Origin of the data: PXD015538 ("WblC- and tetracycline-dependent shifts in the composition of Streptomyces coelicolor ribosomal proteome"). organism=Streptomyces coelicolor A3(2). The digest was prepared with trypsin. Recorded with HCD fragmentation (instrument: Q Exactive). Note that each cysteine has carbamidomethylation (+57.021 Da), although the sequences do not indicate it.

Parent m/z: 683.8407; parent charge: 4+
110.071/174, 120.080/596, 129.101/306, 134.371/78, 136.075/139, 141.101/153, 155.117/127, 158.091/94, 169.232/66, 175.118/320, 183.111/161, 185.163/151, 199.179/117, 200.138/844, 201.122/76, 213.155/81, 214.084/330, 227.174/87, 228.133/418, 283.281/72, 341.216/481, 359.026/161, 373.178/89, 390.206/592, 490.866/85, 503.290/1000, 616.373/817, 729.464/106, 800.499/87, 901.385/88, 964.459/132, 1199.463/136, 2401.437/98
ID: NLLVAFM[Oxidation]PWEGHNYEDAIILSQR 90%
Modifications: oxidation on M7 | Formula: C124H186N32O36S | Calculated monoisotopic mass: 2731.3428 Da | From protein: DNA-directed RNA polymerase subunit beta (rpoB, Q9L0L0) | Species: Streptomyces coelicolor | Neutral mass: 2731.334 Da
Peak annotations:
| m/z | ion |
|---|---|
| 110.071 | immonium H |
| 120.080 | immonium F |
| 136.075 | immonium Y |
| 158.091 | y1-NH3 |
| 175.118 | y1 |
| 183.111 | internal-LS-H2O |
| 199.179 | internal-LL-CO |
| 200.138 | a2 |
| 201.122 | internal-LS |
| 227.174 | internal-LL |
| 228.133 | b2 |
| 341.216 | b3 |
| 373.178 | y3-NH3 |
| 390.206 | y3 |
| 503.290 | y4 |
| 616.373 | y5 |
| 729.464 | y6 |
| 800.499 | y7 |
| 964.459 | y16^2 |